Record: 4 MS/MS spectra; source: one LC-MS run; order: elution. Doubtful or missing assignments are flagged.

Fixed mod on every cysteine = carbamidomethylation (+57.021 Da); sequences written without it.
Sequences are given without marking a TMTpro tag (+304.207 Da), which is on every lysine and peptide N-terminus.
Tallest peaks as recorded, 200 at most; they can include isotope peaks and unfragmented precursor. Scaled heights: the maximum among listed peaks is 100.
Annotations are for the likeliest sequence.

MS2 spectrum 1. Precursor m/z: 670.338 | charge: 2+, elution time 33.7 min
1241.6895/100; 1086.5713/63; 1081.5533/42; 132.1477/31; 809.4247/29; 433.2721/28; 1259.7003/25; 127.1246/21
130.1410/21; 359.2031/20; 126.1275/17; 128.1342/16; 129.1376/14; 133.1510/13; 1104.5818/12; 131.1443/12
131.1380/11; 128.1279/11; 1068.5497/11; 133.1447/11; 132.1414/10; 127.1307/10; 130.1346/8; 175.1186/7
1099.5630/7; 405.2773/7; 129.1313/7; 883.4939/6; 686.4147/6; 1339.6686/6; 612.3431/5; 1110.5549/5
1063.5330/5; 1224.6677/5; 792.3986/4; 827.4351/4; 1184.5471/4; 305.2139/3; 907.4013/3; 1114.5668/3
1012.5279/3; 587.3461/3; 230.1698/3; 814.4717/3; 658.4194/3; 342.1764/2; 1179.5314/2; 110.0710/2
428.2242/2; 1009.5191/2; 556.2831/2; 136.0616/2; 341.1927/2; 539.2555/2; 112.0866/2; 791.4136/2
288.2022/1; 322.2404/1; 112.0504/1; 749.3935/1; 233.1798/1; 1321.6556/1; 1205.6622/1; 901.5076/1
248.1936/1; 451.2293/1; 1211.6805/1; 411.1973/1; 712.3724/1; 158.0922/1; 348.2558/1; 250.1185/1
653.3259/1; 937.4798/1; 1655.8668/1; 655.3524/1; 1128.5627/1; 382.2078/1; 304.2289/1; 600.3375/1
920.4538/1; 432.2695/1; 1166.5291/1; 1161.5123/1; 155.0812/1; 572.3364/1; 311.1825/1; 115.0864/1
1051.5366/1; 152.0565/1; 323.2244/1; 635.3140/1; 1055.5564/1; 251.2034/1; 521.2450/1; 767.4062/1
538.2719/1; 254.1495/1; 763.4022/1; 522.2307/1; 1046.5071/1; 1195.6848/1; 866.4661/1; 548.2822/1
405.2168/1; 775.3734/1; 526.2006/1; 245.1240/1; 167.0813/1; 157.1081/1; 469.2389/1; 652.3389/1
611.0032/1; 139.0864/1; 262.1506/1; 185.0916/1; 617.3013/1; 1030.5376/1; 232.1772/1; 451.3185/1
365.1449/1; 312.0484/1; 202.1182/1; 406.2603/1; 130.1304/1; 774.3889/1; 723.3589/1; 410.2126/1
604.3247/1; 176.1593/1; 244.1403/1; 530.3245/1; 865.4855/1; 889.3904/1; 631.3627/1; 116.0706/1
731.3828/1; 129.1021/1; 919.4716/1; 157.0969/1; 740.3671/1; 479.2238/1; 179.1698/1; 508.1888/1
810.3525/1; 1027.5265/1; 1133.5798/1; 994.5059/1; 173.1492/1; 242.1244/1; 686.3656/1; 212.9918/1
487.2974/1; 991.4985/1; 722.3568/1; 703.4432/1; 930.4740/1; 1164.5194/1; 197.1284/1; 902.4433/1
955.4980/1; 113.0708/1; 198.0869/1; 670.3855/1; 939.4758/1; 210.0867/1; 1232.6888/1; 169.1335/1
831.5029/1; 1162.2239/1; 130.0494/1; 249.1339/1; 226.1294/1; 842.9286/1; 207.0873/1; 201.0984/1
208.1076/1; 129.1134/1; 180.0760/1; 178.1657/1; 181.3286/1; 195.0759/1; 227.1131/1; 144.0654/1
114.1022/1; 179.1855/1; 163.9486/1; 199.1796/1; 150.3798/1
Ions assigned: y1 = 175.12, y2 = 262.15, y3 = 359.20, y4 = 526.20, y7 = 810.35, y8 = 907.40, b1 = 433.27, b2 = 530.32, b3 = 587.35, b4 = 686.41, b5 = 814.47, y1-H2O = 157.11, y1-NH3 = 158.09, y2-H2O = 244.14, y2-NH3 = 245.12, y3-H2O = 341.19, y3-NH3 = 342.18, y4-H3PO4 = 428.22, y4-H2O = 508.19, y5-H3PO4 = 556.28, y6-H3PO4 = 655.35, y7-H3PO4 = 712.37, y8-H3PO4 = 809.42, y8-H2O = 889.39, y8-H3PO4^2+ = 405.22, b6-H3PO4 = 883.49, a1 = 405.28, a4 = 658.42, precursor = 1339.67, internal-PGV = 254.15, internal-PGVQ = 382.21, imm(R-NH3) = 112.09, imm(R) = 129.11, intact tag = 305.21, reporter ion = 126.13, reporter ion = 127.12, reporter ion = 127.13, reporter ion = 128.13, reporter ion = 128.13, reporter ion = 129.13, reporter ion = 129.14, reporter ion = 130.13, reporter ion = 130.13, reporter ion = 130.14, reporter ion = 131.14, reporter ion = 131.14, reporter ion = 132.14, reporter ion = 132.15, reporter ion = 133.14, reporter ion = 133.15
Likeliest peptide: QPGVQS[Phospho]PSR
Reliability: high, 99%
Mods: phosphorylation on S6 | Bonds covered: 8 of 8

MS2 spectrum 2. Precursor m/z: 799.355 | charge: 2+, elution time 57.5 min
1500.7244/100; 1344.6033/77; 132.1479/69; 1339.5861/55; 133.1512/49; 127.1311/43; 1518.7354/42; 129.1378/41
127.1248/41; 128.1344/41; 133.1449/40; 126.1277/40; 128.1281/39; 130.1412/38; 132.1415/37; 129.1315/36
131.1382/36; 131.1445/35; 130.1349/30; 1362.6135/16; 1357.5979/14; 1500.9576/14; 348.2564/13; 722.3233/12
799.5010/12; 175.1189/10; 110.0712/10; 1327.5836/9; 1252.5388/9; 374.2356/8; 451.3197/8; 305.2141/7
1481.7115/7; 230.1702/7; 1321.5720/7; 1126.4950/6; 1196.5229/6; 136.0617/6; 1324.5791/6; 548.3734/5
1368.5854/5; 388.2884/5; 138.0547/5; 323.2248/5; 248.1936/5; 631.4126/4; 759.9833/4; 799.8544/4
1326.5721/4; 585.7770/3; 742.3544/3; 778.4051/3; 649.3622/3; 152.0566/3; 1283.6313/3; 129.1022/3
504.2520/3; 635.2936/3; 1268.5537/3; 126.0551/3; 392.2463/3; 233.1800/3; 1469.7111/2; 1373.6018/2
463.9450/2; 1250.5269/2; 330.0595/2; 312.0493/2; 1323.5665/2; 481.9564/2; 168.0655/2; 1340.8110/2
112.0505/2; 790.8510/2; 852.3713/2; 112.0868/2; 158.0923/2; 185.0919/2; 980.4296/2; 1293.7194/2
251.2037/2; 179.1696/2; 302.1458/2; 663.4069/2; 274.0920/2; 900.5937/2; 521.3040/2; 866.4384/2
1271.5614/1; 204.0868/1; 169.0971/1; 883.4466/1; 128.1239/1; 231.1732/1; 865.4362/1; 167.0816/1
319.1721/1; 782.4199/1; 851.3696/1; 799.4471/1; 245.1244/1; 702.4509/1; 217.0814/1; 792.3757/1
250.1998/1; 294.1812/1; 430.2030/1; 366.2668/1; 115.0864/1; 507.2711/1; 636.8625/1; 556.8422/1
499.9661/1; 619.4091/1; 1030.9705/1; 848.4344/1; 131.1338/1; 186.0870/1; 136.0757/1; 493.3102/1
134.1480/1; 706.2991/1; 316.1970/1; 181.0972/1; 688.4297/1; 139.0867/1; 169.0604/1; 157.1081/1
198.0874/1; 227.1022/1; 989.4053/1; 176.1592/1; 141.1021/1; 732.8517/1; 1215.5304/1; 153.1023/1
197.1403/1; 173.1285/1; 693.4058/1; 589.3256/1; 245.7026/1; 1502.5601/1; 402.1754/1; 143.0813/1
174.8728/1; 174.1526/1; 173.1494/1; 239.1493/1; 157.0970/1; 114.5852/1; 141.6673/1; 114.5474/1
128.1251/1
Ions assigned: y1 = 175.12, y3 = 319.17, y5 = 504.25, y6 = 635.29, y7 = 722.32, y8 = 851.37, y10 = 1126.50, y1-H2O = 157.11, y1-NH3 = 158.09, y2-NH3 = 245.12, y3-NH3 = 302.15, y4-NH3 = 430.20, b2-H3PO4 = 521.30, b3-H3PO4 = 649.36, b4-H3PO4 = 778.41, b5-H3PO4 = 865.44, imm(R-NH3) = 112.09, intact tag = 305.21, reporter ion = 126.13, reporter ion = 127.12, reporter ion = 127.13, reporter ion = 128.12, reporter ion = 128.13, reporter ion = 128.13, reporter ion = 128.13, reporter ion = 129.13, reporter ion = 129.14, reporter ion = 130.13, reporter ion = 130.14, reporter ion = 131.13, reporter ion = 131.14, reporter ion = 131.14, reporter ion = 132.14, reporter ion = 132.15, reporter ion = 133.14, reporter ion = 133.15, reporter ion = 134.15
Likeliest peptide: S[Phospho]FQESMGQGSR
Reliability: fairly high, 90%
Mods: phosphorylation on S1 | Bonds covered: 7 of 10

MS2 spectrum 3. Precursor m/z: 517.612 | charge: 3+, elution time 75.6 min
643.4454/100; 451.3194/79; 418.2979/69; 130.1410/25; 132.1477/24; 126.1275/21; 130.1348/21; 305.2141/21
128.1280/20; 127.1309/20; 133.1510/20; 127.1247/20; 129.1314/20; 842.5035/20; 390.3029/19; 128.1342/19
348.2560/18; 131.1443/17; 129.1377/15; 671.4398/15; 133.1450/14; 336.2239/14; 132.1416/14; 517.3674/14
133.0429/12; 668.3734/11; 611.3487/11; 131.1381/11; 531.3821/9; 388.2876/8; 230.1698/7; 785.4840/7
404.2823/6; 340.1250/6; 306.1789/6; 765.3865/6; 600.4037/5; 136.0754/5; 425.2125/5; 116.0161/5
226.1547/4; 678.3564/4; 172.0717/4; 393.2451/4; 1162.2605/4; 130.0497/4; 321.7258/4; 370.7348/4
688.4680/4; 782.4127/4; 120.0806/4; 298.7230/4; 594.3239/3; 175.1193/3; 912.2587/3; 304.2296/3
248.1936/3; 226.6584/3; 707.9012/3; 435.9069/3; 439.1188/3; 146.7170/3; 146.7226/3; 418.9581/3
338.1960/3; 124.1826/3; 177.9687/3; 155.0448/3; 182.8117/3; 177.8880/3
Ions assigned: y1 = 451.32, y2 = 611.35, y2^2+ = 306.18, y3 = 668.37, y4 = 782.41, b1 = 418.30, b2 = 531.38, y2-NH3 = 594.32, y4-NH3 = 765.39, b3-H3PO4 = 600.40, b4-H3PO4 = 671.44, b5-H3PO4 = 785.48, b6-H3PO4 = 842.50, a1 = 390.30, internal-NG = 172.07, imm(C(cam)) = 133.04, intact tag = 305.21, reporter ion = 126.13, reporter ion = 127.12, reporter ion = 127.13, reporter ion = 128.13, reporter ion = 128.13, reporter ion = 129.13, reporter ion = 129.14, reporter ion = 130.13, reporter ion = 130.14, reporter ion = 131.14, reporter ion = 131.14, reporter ion = 132.14, reporter ion = 132.15, reporter ion = 133.15, reporter ion = 133.15
Likeliest peptide: IIS[Phospho]ANGCK
Reliability: high, 99%
Mods: phosphorylation on S3 | Bonds covered: 6 of 7

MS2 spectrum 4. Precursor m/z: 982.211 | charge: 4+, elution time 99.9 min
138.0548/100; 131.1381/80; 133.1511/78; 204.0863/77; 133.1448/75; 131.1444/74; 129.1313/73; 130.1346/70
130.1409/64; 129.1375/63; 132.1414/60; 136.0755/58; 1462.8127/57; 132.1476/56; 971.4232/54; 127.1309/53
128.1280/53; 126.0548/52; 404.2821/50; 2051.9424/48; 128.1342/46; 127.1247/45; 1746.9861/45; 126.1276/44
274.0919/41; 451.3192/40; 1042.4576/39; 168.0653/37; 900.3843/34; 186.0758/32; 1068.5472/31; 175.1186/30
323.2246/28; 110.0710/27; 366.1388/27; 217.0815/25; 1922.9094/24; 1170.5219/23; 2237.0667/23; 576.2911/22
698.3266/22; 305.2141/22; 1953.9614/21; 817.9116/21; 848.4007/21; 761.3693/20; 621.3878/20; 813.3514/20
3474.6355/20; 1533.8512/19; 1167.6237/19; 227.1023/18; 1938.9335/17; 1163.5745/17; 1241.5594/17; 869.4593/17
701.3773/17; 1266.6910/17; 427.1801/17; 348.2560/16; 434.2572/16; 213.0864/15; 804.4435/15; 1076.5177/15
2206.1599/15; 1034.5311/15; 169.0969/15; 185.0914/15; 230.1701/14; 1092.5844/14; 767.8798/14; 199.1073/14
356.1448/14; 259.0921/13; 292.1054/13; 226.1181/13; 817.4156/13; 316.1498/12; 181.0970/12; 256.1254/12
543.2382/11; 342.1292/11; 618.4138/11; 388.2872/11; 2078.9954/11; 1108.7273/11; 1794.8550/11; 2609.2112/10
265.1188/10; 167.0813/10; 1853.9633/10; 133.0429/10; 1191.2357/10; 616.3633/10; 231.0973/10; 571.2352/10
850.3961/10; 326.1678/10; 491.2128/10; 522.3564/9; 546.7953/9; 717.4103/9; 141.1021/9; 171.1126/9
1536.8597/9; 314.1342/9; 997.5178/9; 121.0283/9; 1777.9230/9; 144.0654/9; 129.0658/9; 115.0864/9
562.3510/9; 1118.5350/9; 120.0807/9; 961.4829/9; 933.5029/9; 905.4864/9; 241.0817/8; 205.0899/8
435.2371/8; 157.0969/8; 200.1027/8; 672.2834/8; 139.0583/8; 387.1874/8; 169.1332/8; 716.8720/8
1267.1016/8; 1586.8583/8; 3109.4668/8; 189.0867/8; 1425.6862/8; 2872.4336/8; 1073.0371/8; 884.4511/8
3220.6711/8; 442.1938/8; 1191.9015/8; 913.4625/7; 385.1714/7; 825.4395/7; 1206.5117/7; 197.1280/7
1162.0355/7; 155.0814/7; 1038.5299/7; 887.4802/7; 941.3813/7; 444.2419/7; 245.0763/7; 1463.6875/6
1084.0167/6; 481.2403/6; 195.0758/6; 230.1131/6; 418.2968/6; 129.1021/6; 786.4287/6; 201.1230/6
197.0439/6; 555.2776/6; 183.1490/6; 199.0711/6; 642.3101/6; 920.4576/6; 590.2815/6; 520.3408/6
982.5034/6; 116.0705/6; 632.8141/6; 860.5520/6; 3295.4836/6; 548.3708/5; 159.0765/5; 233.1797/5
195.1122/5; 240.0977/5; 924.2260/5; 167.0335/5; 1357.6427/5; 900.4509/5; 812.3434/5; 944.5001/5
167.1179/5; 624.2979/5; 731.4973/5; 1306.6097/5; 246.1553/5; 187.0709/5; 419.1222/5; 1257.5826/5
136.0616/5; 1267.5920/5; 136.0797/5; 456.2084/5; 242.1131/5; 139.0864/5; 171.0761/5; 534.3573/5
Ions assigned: y1 = 175.12, y7 = 869.46, y7^2+ = 435.24, y8 = 997.52, y9 = 1068.55, y10 = 1167.62, y11 = 1266.69, y13 = 1462.81, y14 = 1533.85, y16 = 1777.92, b1 = 404.28, b3 = 616.36, b4 = 717.41, b5 = 804.44, b6 = 905.49, b7 = 1034.53, b8 = 1163.57, y19-NH3^2+ = 1038.53, b5-H2O = 786.43, b6-H2O = 887.48, imm(H) = 110.07, intact tag = 305.21, reporter ion = 126.13, reporter ion = 127.12, reporter ion = 127.13, reporter ion = 128.13, reporter ion = 128.13, reporter ion = 129.13, reporter ion = 129.14, reporter ion = 130.13, reporter ion = 130.14, reporter ion = 131.14, reporter ion = 131.14, reporter ion = 132.14, reporter ion = 132.15, reporter ion = 133.14, reporter ion = 133.15
Likeliest peptide: VPDTSTEETES[Phospho]DASSDIEDAPVVVAQHSLTQQR
Reliability: very low, 30%
Competing matches: VPDTSTEETESDASS[Phospho]DIEDAPVVVAQHSLTQQR (very low, 25%); VPDTSTEETESDAS[Phospho]SDIEDAPVVVAQHSLTQQR (very low, 25%); VPDTSTEET[Phospho]ESDASSDIEDAPVVVAQHSLTQQR (very low, 15%)

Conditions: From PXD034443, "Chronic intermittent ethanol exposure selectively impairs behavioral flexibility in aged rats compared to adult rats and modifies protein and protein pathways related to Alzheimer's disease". Derived from Rattus norvegicus. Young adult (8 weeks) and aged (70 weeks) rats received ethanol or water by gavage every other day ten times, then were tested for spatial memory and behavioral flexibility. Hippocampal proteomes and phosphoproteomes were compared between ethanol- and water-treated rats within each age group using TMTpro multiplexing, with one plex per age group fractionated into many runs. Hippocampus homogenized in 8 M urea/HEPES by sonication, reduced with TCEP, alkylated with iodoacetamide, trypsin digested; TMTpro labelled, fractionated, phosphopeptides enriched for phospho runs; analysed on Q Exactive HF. Conditions of this sample: material: hippocampus; time: aged (70 weeks old at start); extract: phosphopeptide enrichment; tmt mix: ethanol gavage and water gavage rats; fraction: 4. The sample was digested using trypsin. The peptides were measured on Q Exactive HF.